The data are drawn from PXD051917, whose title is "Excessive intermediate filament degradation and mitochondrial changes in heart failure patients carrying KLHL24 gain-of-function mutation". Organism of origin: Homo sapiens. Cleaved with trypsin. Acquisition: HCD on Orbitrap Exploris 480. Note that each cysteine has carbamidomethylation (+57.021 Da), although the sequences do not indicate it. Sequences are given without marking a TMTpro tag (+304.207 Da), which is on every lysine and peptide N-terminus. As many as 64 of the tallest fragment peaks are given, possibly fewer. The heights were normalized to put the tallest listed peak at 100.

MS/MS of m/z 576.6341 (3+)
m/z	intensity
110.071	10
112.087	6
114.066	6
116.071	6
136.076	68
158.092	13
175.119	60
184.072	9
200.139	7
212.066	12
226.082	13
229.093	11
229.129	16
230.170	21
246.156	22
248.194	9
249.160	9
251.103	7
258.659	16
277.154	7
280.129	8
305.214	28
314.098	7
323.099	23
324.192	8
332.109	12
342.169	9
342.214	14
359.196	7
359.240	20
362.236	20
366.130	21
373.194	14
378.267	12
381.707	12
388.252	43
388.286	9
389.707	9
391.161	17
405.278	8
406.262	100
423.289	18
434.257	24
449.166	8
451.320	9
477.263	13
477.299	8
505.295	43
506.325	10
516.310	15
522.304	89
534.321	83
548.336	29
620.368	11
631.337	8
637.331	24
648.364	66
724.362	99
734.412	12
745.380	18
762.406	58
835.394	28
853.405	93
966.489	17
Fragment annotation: 175.119 (y1), 246.156 (y2), 359.240 (y3), 522.304 (y4), 637.331 (y5), 724.362 (y6), 853.405 (y7), 966.489 (y8), 406.262 (b1), 534.321 (b2), 648.364 (b3), 762.406 (b4), 158.092 (y1-NH3), 229.129 (y2-NH3), 342.214 (y3-NH3), 835.394 (y7-H2O), 516.310 (b2-H2O), 631.337 (b3-NH3), 745.380 (b4-NH3), 378.267 (a1), 506.325 (a2), 620.368 (a3), 734.412 (a4), 229.093 (internal-NN), 249.160 (internal-YL-CO), 277.154 (internal-YL), 314.098 (internal-ESD-H2O), 332.109 (internal-ESD), 366.130 (internal-SDY), 112.087 (imm(R-NH3)), 136.076 (imm(Y)), 305.214 (whole tag)
Ranking:
  TQNNLESDYLAR: 0.99
PTMs: only the fixed ones | Elemental formula: C67[13C]7H119N19[15N]2O26 | Bonds covered: 11 of 11 | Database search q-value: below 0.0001 | Protein's organism: Homo sapiens | Measured neutral mass: 1726.880 Da | Residues the ladder does not order: none